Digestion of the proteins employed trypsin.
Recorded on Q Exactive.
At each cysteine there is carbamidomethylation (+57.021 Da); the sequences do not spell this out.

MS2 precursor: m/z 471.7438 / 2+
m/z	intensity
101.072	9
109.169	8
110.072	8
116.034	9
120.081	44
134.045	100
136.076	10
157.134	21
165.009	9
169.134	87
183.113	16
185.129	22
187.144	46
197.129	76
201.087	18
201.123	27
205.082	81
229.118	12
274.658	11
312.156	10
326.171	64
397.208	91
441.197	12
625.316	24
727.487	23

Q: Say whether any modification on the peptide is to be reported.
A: No modifications to list.

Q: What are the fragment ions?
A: 116.034 -> y1-H2O; 134.045 -> y1; 201.123 -> a2; 205.082 -> y2; 229.118 -> b2; 312.156 -> internal DPV; 326.171 -> b3; 397.208 -> internal PVEA; 441.197 -> internal DPVE; 625.316 -> b6

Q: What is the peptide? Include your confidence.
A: LDPVEALAD (99%)